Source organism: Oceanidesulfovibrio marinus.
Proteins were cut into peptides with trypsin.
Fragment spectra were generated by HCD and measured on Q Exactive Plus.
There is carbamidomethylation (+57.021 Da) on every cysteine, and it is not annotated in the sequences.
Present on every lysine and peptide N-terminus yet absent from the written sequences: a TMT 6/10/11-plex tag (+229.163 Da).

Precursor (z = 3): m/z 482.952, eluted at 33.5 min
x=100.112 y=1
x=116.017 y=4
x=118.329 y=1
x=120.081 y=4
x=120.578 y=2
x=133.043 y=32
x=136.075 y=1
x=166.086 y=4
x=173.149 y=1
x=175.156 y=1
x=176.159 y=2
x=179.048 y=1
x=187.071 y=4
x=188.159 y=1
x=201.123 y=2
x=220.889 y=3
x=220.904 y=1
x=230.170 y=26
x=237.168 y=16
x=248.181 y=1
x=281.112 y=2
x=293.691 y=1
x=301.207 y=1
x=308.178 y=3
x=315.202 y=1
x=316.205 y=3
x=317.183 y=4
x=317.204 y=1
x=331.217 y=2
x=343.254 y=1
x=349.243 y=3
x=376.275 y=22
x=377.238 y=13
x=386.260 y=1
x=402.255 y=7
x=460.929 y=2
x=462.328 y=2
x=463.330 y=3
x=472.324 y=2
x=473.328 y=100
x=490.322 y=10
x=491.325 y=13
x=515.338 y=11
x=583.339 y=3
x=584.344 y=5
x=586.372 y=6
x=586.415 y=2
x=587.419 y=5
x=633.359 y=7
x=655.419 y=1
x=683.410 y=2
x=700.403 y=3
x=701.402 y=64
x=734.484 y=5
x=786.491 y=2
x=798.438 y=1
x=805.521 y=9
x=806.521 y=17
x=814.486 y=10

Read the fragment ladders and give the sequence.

The neutral mass is 1445.834 Da for the 3+ precursor at m/z 482.952.

y fragments, read from the C-terminus, starting with one water and one proton (19.018):
y1 376.275: +357.257 = K(+229.16)
y2 473.328: +97.053 = P
y3 633.359: +160.031 = C(+57.02)
MH+ - last y ion: 813.48 = a gap, not read here

b series read N-terminus first; origin at a proton (1.007):
b1 331.217: +330.210 = T with the terminal +229.16
b2 402.255: +71.038 = A
b3 515.338: +113.083 = L/I
b4 586.372: +71.034 = A
b5 701.402: +115.030 = D
b6 814.486: +113.084 = L/I
What is left from the last b ion to MH+ less water: 614.34 = a gap, not read here

Spectrum assigned to TALADICPK (calc. 1445.832 Da). The steps do not tell L from I, so the letters chosen there are not shown by the ladders.

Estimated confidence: confident
Peak labels: 133.043 [imm C(cam)]; 187.071 [int AD]; 230.170 [tag ion]; 237.168 [y2++]; 317.183 [y3++]; 331.217 [b1+]; 376.275 [y1+]; 402.255 [b2+]; 473.328 [y2+]; 515.338 [b3+]; 586.372 [b4+]; 633.359 [y3+]; 701.402 [b5+]; 786.491 [a6+]; 814.486 [b6+]